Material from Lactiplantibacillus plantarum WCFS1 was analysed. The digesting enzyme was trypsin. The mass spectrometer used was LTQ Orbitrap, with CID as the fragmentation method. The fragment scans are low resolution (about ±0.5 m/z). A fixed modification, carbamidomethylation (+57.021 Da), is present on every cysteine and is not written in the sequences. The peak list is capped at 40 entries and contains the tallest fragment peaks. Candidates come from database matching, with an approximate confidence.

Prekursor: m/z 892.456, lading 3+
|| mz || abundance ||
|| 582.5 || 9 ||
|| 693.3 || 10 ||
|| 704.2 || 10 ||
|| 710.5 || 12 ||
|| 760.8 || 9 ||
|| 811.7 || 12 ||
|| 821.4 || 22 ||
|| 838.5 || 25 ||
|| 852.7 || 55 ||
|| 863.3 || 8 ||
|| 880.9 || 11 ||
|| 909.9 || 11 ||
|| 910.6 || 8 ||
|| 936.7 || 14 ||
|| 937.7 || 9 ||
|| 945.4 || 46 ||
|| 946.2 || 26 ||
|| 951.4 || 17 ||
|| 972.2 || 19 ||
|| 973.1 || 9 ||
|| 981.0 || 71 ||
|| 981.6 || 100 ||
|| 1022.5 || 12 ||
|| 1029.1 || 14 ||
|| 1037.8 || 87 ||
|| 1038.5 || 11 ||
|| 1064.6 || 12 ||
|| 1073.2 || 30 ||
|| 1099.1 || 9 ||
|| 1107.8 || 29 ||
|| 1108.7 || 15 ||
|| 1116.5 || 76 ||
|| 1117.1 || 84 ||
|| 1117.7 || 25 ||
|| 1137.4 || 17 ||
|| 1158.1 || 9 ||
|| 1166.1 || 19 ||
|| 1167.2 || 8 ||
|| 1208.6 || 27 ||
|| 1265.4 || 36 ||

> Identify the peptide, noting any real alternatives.
AGDTVSAIAADHNTTIDAIQQANHLK
Confidence: firm, 99%

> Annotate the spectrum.
y19²⁺ at 1037.8 | y21²⁺ at 1116.5 | y18²⁺ at 981.0 | y15²⁺ at 852.7 | y17²⁺ at 945.4 | b25²⁺ at 1265.4 | y20²⁺ at 1073.2 | b24²⁺ at 1208.6 | y7 at 838.5 | y7-NH3 at 821.4 | y22²⁺ at 1166.1 | y8 at 951.4 | y10 at 1137.4 | y6 at 710.5 | y9 at 1022.5 | b21-H2O²⁺ at 1038.5 | y16²⁺ at 909.9 | b15-H2O²⁺ at 704.2 | y6-NH3 at 693.3 | y5 at 582.5 | b16-H2O²⁺ at 760.8

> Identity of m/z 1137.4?
m/z 1137.4 is y10: the last 10 residues (DAIQQANHLK), charge 1+.

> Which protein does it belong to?
Extracellular transglycosylase (lp_0304, F9UTQ8), residues 33 to 58.